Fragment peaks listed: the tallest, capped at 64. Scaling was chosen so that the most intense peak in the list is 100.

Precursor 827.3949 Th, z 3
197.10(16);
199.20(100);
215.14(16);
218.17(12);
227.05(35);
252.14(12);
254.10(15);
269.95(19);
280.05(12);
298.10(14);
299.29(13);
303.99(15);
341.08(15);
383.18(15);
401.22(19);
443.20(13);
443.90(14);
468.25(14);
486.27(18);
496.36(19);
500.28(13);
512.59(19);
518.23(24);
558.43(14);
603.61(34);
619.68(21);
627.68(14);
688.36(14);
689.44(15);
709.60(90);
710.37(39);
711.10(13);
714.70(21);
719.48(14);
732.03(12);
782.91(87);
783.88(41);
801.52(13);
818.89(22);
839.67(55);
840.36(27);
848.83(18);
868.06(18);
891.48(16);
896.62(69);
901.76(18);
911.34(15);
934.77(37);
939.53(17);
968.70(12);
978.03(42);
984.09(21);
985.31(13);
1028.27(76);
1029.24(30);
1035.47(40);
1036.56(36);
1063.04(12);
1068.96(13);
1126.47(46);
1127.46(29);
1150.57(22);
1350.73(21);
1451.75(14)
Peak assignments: 218.17 [y2 +AK], 801.52 [y7], 401.22 [y7++], 1035.47 [y9 +PH], 518.23 [y9++], 1150.57 [y10 +D], 1350.73 [y12 +SL], 1451.75 [y13 +T], 782.91 [y14++ +L], 848.83 [y15++ +M], 934.77 [y17++ +N[Deamidated]G], 984.09 [y18++ +V], 1063.04 [y20++ +SA], 227.05 [b2 +LI], 443.20 [b4 +ES], 868.06 [y16-H2O++], 496.36 [b5-H2O], 199.20 [a2]
ID: LIESAVN[Deamidated]GMLTSLDPHSSYMDAK
Estimated confidence: very likely
Calculated mass: 2479.1611 Da
Precursor error: +0.7 ppm
Share of listed intensity explained: 32%
Bonds covered: 13 of 22
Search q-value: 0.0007
Protein: Peptidase S41 (BK022_26465, A0A1S1NZK6)
Order not shown by the fragments: N7-G8, S12-L13, P15-H16, S17-D21, A22-K23

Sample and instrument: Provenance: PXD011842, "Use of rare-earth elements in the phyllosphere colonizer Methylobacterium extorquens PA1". Biological source: Methylorubrum extorquens PA1. Conditions of this sample: strain: PA1; material: bacterial cells. Enzyme: trypsin. MS2 spectra: HCD, acquired on Orbitrap Fusion. Expect fragment mass errors of up to 0.5 m/z.